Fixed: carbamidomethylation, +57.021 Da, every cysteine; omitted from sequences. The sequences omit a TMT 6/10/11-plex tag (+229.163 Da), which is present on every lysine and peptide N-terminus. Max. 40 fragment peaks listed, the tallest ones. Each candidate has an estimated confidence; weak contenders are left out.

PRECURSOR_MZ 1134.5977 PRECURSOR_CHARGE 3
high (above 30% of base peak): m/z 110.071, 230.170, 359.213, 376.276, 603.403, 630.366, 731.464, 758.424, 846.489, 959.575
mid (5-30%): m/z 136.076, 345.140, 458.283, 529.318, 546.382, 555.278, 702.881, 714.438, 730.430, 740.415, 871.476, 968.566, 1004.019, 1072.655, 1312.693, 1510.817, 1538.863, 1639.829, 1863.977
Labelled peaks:
  376.276 y1+
  546.382 y3+
  603.403 y4+
  731.464 y5+
  846.489 y6+
  959.575 y7+
  1072.655 y8+
  1639.829 y12+
  359.213 b1+
  458.283 b2+
  529.318 b3+
  630.366 b4+
  758.424 b5+
  968.566 b7+
  1312.693 b10+
  1538.863 b12+
  1004.019 b16++
  714.438 y5-NH3+
  740.415 b5-H2O+
  730.430 a5+
  345.140 int. TQD
  555.278 int. PLTQD
  110.071 H immonium
  136.076 Y immonium
  230.170 tag ion
Assignment: EVATQPLTQDLLSHEDCYILDQGGLK
Reliability: very strong
Molecular formula: C143[13C]8H243N35[15N]2O49S | Theoretical neutral mass: 3400.7590 Da | Explained intensity: 93% | Bonds covered: 17 of 25 | Species: Rattus norvegicus | Neutral mass: 3400.771 Da

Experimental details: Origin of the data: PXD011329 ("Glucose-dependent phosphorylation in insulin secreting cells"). Species sampled: Rattus norvegicus. Sample conditions: strain: INS-1E; material: cell lysate; medium: Krebs-Ringer bicarbonate HEPES buffer; extract: TiO2 phosphopeptide-enriched; multiplexed conditions: high glucose 16.7 mM and low glucose 2.5 mM at 5, 30 and 60 min. Protein cleavage by trypsin. Run on LTQ Orbitrap Elite.